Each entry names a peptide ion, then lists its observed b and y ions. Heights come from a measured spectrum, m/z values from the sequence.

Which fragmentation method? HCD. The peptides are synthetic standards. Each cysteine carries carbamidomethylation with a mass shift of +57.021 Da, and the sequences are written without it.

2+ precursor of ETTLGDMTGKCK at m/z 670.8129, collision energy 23
147.113 8 y1
231.098 9 b2
307.143 18 y2
332.145 16 b3
435.238 2 y3
445.229 3 b4
448.702 3 y8 2+
492.260 13 y4
505.244 18 y9 2+
555.768 54 y10 2+
593.308 14 y5
606.292 26 y11 2+
617.278 9 b6
724.348 26 y6
839.375 18 y7
849.366 2 b8
896.396 100 y8
1009.481 25 y9
1034.482 2 b10
1110.528 21 y10
1194.513 8 b11

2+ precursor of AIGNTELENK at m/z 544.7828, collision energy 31
147.113 5 y1
185.128 23 b2
242.150 4 b3
261.156 11 y2
356.193 1 b4
390.198 11 y3
503.282 12 y4
509.264 4 y9 2+
632.325 15 y5
733.373 13 y6
847.416 10 y7
904.437 100 y8

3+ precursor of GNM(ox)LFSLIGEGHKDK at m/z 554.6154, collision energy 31
147.113 18 y1
172.072 25 b2
262.140 10 y2
292.661 4 y5 2+
319.107 31 b3
357.182 2 y6 2+
385.693 16 y7 2+
390.235 7 y3
442.235 23 y8 2+
498.777 100 y9 2+
527.294 9 y4
542.293 44 y10 2+
584.315 17 y5
615.828 96 y11 2+
672.370 54 y12 2+
713.358 7 y6
745.887 27 y13 2+
770.379 82 y7
883.463 33 y8
996.547 34 y9
1083.579 16 y10
1230.648 3 y11

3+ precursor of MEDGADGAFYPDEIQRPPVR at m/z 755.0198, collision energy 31
175.119 15 y1
261.090 23 b2
376.117 10 b3
433.139 3 b4
433.272 5 y7 2+
468.293 24 y4
497.793 35 y8 2+
504.176 2 b5
555.307 2 y9 2+
603.833 36 y10 2+
619.203 2 b6
624.394 1 y5
685.365 29 y11 2+
752.453 1 y6
758.899 52 y12 2+
794.418 17 y13 2+
822.928 100 y14 2+
865.537 2 y7
880.442 56 y15 2+
915.960 11 y16 2+
944.471 39 y17 2+
994.579 5 y8
1001.984 54 y18 2+
1066.506 10 y19 2+
1206.659 6 y10
1369.722 1 y11

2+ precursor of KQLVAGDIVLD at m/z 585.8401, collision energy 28
134.045 4 y1
247.129 77 y2
257.161 1 b2
346.197 5 y3
356.703 3 b7 2+
370.245 3 b3
413.245 14 b8 2+
459.281 1 y4
462.779 16 b9 2+
469.313 8 b4
519.321 3 b10 2+
540.350 5 b5
597.372 1 b6
631.330 1 y6
702.367 2 y7
712.399 19 b7
801.435 1 y8
825.483 61 b8
924.551 100 b9
1037.635 2 b10

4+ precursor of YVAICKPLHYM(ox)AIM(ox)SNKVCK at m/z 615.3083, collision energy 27
136.075 28 Y immonium
147.113 3 y1
263.139 31 b2
307.143 5 y2
334.176 14 b3
406.212 2 y3
441.712 1 y7 2+
447.260 1 b4
498.254 1 y8 2+
505.237 1 y12 3+
533.773 5 y9 2+
541.794 2 b9 2+
575.282 8 y14 3+
575.284 8 b14 3+
604.294 1 b15 3+
607.291 3 y10 2+
607.291 3 b5
617.981 4 y15 3+
671.324 28 y16 3+
685.007 1 b17 3+
688.822 5 y11 2+
709.019 18 y17 3+
732.698 100 y18 3+
735.382 3 y6
735.386 3 b6
757.352 1 y12 2+
765.721 9 y19 3+
788.904 2 b13 2+
862.420 12 y14 2+
862.422 12 b14 2+
882.417 3 y7
926.468 2 y15 2+
1006.483 5 y16 2+

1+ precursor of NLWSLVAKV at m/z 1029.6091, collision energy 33
228.134 84 b2
246.181 36 y2
414.214 100 b3
501.246 89 b4
616.403 29 y6
713.398 47 b6

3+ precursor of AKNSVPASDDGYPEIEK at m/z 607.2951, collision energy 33
147.113 8 y1
200.139 5 b2
276.155 10 y2
299.171 3 b6 2+
308.171 18 y5 2+
314.182 3 b3
334.690 1 b7 2+
389.239 16 y3
389.703 2 y6 2+
401.214 3 b4
500.283 23 b5
518.282 7 y4
597.336 5 b6
615.335 100 y5
651.802 6 b13 2+
660.801 12 y12 2+
668.373 6 b7
755.405 2 b8
778.398 10 y6
835.420 22 y7
870.432 1 b9
950.447 14 y8
1042.480 6 b11
1065.474 8 y9
1152.505 11 y10
1205.543 3 b12
1223.543 5 y11
1320.595 2 y12

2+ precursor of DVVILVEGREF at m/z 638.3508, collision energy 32
166.086 42 y1
215.103 67 b2
314.171 83 b3
427.255 27 b4
508.251 40 y4
540.339 9 b5
637.294 40 y5
736.362 79 y6
849.446 100 y7
962.531 62 y8
1061.599 18 y9

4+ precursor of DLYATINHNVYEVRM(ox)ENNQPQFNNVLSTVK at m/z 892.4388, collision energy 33
147.113 58 y1
229.118 74 b2
246.181 18 y2
347.229 20 y3
392.182 48 b3
434.261 59 y4
463.219 20 b4
547.345 51 y5
564.266 19 b5
571.285 13 b10 2+
623.843 100 y11 2+
646.413 20 y6
760.456 29 y7
809.397 17 y20 3+
866.437 22 y15 2+
874.499 85 y8
898.419 16 b22 3+
982.962 31 b16 2+
1021.568 82 y9
1042.495 28 b9
1097.005 34 b18 2+
1141.564 27 b10
1161.034 54 b19 2+
1246.679 91 y11

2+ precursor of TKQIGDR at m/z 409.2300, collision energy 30
175.119 43 y1
230.150 24 b2
347.167 15 y3
358.706 16 y6 2+
460.251 33 y4
588.310 100 y5

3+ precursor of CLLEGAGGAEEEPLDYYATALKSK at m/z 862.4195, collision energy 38
147.113 11 y1
234.145 31 y2
274.122 100 b2
362.240 36 y3
387.206 54 b3
475.324 26 y4
516.249 8 b4
546.361 23 y5
644.307 7 b6
647.409 27 y6
718.446 35 y7
758.350 12 b8
829.387 7 b9
881.509 24 y8
1044.572 18 y9
1159.599 21 y10
1272.683 9 y11
1369.736 36 y12

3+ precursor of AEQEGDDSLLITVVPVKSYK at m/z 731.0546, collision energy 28
147.113 6 y1
201.087 64 b2
310.176 3 y2
329.146 31 b3
361.216 12 y6 2+
397.208 9 y3
410.750 7 y7 2+
458.188 14 b4
460.284 2 y8 2+
510.808 17 y9 2+
525.303 8 y4
567.350 15 y10 2+
623.892 14 y11 2+
630.237 1 b6
680.434 6 y12 2+
721.424 100 y6
723.950 15 y13 2+
781.464 20 y14 2+
820.493 54 y7
832.296 3 b8
838.977 11 y15 2+
867.488 78 y16 2+
919.561 28 y8
932.009 57 y17 2+
945.380 7 b9
996.038 30 y18 2+
1020.609 83 y9
1058.464 8 b10
1133.693 39 y10
1246.777 17 y11
1359.861 2 y12